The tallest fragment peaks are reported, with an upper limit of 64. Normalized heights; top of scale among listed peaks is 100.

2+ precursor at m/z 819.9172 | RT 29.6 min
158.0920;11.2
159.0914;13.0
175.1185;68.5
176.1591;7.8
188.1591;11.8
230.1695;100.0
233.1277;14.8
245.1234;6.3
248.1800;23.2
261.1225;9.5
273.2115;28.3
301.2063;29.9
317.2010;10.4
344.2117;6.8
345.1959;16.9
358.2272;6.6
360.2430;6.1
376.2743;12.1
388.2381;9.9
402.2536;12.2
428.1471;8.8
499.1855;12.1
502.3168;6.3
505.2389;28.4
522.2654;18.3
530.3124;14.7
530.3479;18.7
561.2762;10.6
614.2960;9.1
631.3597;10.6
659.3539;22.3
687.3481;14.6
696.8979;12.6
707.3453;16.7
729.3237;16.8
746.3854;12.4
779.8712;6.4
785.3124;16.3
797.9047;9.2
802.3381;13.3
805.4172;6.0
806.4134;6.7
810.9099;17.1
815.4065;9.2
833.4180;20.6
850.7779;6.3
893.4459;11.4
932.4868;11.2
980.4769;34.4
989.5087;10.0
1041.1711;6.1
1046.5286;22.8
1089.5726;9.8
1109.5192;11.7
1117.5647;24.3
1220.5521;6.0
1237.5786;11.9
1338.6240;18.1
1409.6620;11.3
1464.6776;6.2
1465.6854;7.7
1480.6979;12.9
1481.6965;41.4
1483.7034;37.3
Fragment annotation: 230.17 intact tag, 175.12 y1, 980.48 y10, 301.21 b1, 505.24 y4-NH3, 273.21 a1, 1117.56 b10, 1046.53 b9, 659.35 b4, 833.42 b6, 522.27 y4, 1338.62 y13, 810.91 precursor-H2O²⁺, 707.35 y7, 233.13 int(PY-CO), 530.31 b3, 746.39 b5, 402.25 b2, 1237.58 y12, 1109.52 y11, 893.45 y9, 932.49 b7, 158.09 y1-NH3, 631.36 a4, 989.51 b8, 1089.57 a10, 261.12 int(PY), 815.41 b6-H2O, 806.41 y8, 245.12 y2-NH3, 502.32 a3, 1220.55 y12-NH3
Proposed sequence: (+229.16)-ATQESSVGGAPYSR
Estimated probability: 99%
Modified residues: a TMT 6/10/11-plex tag on the N-terminus
Molecular formula: C66[13C]4H112N19[15N]O25
Precursor error: -0.8 ppm
Explained intensity: 61%
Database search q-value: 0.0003
Protein's organism: Drosophila melanogaster

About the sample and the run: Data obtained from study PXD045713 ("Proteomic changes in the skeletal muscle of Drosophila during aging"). Sample: Drosophila melanogaster. Sample conditions: run type: fraction series; strain: w1118; material: thorax (skeletal muscle), male; mixed conditions: age 1 week and 8 weeks; fraction: 4. For digestion, trypsin was used. Run on Orbitrap Fusion, fragmented with HCD.